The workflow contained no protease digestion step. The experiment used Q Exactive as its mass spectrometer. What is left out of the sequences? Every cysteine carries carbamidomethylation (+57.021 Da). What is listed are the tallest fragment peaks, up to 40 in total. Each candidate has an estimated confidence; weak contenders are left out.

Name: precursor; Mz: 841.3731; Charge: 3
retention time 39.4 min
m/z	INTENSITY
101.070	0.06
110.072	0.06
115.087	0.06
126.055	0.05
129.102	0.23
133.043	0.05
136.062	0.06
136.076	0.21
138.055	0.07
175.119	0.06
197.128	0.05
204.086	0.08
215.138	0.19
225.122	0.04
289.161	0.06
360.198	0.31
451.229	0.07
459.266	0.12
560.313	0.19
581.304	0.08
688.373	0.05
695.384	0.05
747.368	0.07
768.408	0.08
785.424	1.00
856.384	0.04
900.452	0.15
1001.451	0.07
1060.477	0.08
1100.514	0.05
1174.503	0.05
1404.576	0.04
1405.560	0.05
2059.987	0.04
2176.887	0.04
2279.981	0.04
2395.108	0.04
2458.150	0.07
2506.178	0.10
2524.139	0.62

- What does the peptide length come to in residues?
  Number of residues: 22.

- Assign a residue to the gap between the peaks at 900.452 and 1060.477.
  Between the peaks lies a gap of 160.025, matching cysteine (C) with carbamidomethylation, for which the residue mass is 160.031.

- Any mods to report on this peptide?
  Modifications to report: none.

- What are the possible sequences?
  ELGGKNPCYVDDNCDPQTVANR
Confidence in the match: 99%
Other possibilities: none close

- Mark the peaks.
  {"y7": 785.424, "y3": 360.198, "Y immonium": 136.076, "a2": 215.138, "y5": 560.313, "y8": 900.452, "y4": 459.266, "y9": 1060.477, "b6-H2O": 581.304, "b9-H2O": 1001.451, "y2": 289.161, "y1": 175.119, "Q immonium": 101.070, "y6": 688.373, "b10-H2O": 1100.514, "b21^2+": 1174.503, "C(cam) immonium": 133.043, "y12": 1404.576, "y20": 2279.981, "b2-H2O": 225.122}

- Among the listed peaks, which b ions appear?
  b21.

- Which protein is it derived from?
  Aldehyde dehydrogenase family 3 member B2 (Aldh3b2, E9Q3E1), residues 223 to 244 (not unique: other genes encoding it, 1).